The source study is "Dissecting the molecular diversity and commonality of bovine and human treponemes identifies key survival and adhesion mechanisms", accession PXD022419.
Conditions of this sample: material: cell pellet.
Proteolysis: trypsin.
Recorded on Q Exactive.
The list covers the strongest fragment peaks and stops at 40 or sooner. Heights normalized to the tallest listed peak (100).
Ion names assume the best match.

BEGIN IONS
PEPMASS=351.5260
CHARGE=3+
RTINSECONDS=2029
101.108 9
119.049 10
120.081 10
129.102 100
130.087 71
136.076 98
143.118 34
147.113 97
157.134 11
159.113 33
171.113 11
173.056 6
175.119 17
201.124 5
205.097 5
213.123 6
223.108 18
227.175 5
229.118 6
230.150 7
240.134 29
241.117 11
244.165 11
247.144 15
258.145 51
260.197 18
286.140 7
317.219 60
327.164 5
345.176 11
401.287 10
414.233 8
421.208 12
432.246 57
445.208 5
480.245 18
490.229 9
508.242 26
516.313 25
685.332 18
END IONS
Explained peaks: 147.113 y1+ +K, 260.197 y2+ +L, 317.219 y3+ +G, 159.113 y3++, 432.246 y4+ +D, 258.145 b2+ +KE, 345.176 b3+ +S, 508.242 b4+ +Y, 129.102 y1-H2O+, 130.087 y1-NH3+, 414.233 y4-H2O+, 240.134 b2-H2O+, 241.117 b2-NH3+, 327.164 b3-H2O+, 490.229 b4-H2O+, 101.108 a1+, 230.150 a2+, 480.245 a4+, 143.118 internal-GL-CO, 171.113 internal-GL, 173.056 internal-DG, 201.124 internal-LD-CO, 229.118 internal-LD, 286.140 internal-LDG, 136.076 imm. Y
Best match: KESYLDGLK (0.99)
Modifications: none
Elemental formula: C47H77N11O16
Precursor error: +1.1 ppm
Explained intensity: 82%
Cleavages seen: 7 of 8
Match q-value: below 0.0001
Source protein: Transcription elongation factor GreA (greA, A0A0B7GV08)
Location: 43-51